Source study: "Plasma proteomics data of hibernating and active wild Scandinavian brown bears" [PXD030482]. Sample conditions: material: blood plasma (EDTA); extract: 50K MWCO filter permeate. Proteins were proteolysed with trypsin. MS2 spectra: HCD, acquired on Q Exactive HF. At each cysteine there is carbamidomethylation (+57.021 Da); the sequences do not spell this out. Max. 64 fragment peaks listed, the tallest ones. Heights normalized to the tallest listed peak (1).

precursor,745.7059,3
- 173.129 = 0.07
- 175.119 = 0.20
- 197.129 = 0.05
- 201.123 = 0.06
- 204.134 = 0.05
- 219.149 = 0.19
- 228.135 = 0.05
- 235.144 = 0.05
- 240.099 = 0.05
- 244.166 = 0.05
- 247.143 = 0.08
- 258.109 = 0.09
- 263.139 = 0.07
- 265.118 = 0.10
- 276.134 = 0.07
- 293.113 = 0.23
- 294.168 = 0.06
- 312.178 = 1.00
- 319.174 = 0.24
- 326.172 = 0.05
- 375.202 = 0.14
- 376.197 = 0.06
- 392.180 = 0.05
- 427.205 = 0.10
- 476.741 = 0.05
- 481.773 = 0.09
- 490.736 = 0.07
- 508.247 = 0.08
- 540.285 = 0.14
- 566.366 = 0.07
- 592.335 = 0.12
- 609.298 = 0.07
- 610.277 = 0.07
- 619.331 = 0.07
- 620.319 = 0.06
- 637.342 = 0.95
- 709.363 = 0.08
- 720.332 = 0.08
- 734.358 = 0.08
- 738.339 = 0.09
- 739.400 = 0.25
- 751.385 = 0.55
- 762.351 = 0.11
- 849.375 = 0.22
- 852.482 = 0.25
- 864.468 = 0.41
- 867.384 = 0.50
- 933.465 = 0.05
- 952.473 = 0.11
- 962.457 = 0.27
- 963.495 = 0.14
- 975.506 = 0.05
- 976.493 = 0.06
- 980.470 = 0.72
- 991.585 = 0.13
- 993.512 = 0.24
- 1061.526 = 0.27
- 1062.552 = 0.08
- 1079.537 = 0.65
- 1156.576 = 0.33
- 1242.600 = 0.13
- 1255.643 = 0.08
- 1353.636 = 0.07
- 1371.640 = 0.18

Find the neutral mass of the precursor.
From (m/z − 1.00728) × 3 we get 2234.096 Da.

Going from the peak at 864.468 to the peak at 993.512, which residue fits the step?
With a residue mass of 129.043, glutamate (E) matches the gap of 129.044.

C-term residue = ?
Arginine, R.

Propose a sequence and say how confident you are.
{"EGAIHTEEIVYELNPLDHR": "high"}

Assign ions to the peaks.
m/z 175.119: y1+
m/z 312.178: y2+
m/z 427.205: y3+
m/z 540.285: y4+
m/z 637.342: y5+
m/z 319.174: y5++
m/z 751.385: y6+
m/z 376.197: y6++
m/z 864.468: y7+
m/z 993.512: y8+
m/z 1156.576: y9+
m/z 1255.643: y10+
m/z 258.109: b3+
m/z 508.247: b5+
m/z 609.298: b6+
m/z 738.339: b7+
m/z 867.384: b8+
m/z 980.470: b9+
m/z 490.736: b9++
m/z 1079.537: b10+
m/z 1242.600: b11+
m/z 1371.640: b12+
m/z 294.168: y2-H2O+
m/z 619.331: y5-H2O+
m/z 620.319: y5-NH3+
m/z 734.358: y6-NH3+
m/z 975.506: y8-H2O+
m/z 976.493: y8-NH3+
m/z 240.099: b3-H2O+
m/z 720.332: b7-H2O+
m/z 849.375: b8-H2O+
m/z 1061.526: b10-H2O+
m/z 1353.636: b12-H2O+
m/z 952.473: a9+
m/z 228.135: int(LN)
m/z 235.144: int(VY-CO)
m/z 263.139: int(VY)
m/z 265.118: int(YE-CO)
m/z 293.113: int(YE)
m/z 326.172: int(PLD)
m/z 392.180: int(VYE)

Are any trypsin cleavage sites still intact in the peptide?
No site was missed.

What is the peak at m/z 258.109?
That peak, m/z 258.109, is b3+: the first 3 residues (EGA), charge 1+.